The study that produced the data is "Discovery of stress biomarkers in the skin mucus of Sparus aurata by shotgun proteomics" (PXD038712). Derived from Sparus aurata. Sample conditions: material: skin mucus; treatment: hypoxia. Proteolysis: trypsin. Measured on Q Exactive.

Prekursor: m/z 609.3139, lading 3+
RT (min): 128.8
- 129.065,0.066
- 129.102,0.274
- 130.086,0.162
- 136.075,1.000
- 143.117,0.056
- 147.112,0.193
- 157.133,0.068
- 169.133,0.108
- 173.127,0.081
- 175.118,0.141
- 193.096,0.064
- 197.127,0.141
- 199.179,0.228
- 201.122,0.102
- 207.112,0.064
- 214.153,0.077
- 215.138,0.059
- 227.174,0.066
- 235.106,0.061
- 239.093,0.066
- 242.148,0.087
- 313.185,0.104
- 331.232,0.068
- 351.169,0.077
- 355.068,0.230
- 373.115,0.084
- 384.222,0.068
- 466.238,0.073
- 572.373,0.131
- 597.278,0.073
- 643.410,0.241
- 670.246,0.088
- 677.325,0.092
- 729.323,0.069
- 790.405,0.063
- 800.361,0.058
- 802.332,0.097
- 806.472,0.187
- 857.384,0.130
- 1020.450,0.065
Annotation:
m/z 147.112: y1 +K
m/z 331.232: y3 +AL
m/z 572.373: y5 +LQ
m/z 643.410: y6 +A
m/z 806.472: y7 +Y
m/z 729.323: b7
m/z 800.361: b8 +A
m/z 857.384: b9 +G
m/z 1020.450: b10 +Y
m/z 129.102: y1-H2O
m/z 130.086: y1-NH3
m/z 129.065: int(AG)
m/z 207.112: int(YA-CO)
m/z 214.153: int(LQ-CO)
m/z 235.106: int(YA)
m/z 242.148: int(LQ)
m/z 313.185: int(ALQ)
m/z 384.222: int(ALQA)
m/z 136.075: imm. Y
Shortlist: {"GSNHYGIAGYYALQALK": 0.99}
Mods: none
Formula: C84H124N22O24
Matched intensity: 60%
Bond coverage: 8 of 16
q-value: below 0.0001
Protein match: Uncharacterized oxidoreductase YjmC-like (LOC115587339, A0A671UD72)
Protein positions: 116-132
Residues whose order the peaks leave open: G1-I7, L13-Q14, A15-L16